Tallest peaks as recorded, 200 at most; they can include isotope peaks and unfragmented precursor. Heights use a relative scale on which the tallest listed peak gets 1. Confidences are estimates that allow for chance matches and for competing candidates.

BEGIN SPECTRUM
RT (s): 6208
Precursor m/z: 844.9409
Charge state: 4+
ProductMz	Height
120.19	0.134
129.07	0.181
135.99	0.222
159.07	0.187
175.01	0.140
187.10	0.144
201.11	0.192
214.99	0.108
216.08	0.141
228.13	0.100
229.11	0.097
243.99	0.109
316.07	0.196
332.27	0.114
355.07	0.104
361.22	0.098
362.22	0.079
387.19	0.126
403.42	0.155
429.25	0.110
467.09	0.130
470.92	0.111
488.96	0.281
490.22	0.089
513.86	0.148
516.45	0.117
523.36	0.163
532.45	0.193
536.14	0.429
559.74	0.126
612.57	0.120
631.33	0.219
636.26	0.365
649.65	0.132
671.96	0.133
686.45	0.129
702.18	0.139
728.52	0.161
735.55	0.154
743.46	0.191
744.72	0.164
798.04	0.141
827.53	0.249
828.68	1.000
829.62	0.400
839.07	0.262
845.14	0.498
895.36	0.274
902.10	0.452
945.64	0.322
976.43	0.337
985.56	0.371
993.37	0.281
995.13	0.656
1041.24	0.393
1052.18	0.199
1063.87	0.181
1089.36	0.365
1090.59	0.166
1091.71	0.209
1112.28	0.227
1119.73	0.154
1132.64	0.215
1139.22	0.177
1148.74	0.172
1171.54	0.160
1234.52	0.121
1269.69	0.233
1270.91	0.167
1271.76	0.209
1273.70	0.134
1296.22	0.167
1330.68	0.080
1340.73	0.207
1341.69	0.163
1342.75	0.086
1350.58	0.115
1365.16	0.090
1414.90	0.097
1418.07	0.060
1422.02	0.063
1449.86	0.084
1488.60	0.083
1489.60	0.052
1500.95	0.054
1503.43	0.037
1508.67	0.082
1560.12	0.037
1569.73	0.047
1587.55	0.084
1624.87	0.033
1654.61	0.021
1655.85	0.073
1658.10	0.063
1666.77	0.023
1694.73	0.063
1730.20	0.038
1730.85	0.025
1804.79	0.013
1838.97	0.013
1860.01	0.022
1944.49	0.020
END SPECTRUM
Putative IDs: {"ASTSKEVDASLLSVVSFPAFAVEDSHLVELTK": 0.98}
Modified residues: none
Chemical formula: C151H242N36O51
Calculated mass: 3375.7450 Da
Precursor error: -3.1 ppm
Intensity explained: 31%
Species: Mus musculus
Measured neutral mass: 3375.734 Da
Order not fixed by the main ion series: A1-S2, T3-S10, L12-V14, V15-S16, P18-F20, A21-E23, D24-H26, L27-V28, L30-K32
Peak annotations: Imm-F (120.19) | y_1-H2O (129.07) | b_2 (159.07) | y_3 (361.22) | b_10++ (488.96) | y_4 (490.22) | y_6 (702.18) | y_15++ (828.68) | y_16++ (902.10) | y_17++ or b_19++ (945.64) | b_10 (976.43) | y_18++ (995.13) | y_9 (1041.24) | b_11 (1089.36) | y_11 or b_25++ (1269.69) | y_12 (1340.73) | y_12 13C (1341.69) | b_29++ (1508.67) | y_15 (1655.85)

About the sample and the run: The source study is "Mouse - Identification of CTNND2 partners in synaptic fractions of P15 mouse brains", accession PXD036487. The sample analysed here came from Mus musculus. Conditions of this sample: strain: Swiss; material: brain synaptic membrane fraction; time: postnatal day 15. Proteins were digested with trypsin. The mass spectrometer used was Orbitrap Fusion, with HCD as the fragmentation method. Fragment tolerance: 0.5 m/z.